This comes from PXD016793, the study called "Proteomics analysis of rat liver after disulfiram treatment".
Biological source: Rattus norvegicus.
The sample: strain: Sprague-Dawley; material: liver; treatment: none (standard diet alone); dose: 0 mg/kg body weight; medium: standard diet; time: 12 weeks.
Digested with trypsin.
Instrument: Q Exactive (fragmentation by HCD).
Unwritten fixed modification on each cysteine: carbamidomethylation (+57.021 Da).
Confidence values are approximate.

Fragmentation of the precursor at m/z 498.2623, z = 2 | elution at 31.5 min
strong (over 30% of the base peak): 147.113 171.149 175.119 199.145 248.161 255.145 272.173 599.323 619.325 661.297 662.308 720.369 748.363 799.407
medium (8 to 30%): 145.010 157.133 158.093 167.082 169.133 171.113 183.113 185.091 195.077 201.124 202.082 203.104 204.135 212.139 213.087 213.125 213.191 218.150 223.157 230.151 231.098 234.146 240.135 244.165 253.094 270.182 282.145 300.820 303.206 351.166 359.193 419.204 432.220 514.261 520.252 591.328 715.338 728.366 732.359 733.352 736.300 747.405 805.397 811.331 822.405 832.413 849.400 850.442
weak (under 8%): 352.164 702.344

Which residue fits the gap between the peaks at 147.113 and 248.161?
The separation is 101.048, consistent with threonine (T) at residue mass 101.048.

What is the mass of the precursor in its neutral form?
That works out to 994.510 Da: (m/z − 1.00728) × 2.

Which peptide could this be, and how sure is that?
RFDTVETK - 99%

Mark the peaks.
y1: 147.113
y2: 248.161
b6: 748.363
a6: 720.369
b5: 619.325
b3: 419.204
y2-H2O: 230.151
b4: 520.252
y3-H2O: 359.193
a5: 591.328

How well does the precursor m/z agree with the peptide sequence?
Using the theoretical m/z of 498.2615, one obtains an error of +1.7 ppm.

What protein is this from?
Endoplasmic reticulum oxidoreductase 1 beta (Ero1b, A0A8I6A3H1), residues 286 to 293.

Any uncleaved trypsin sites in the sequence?
1 found, after R1.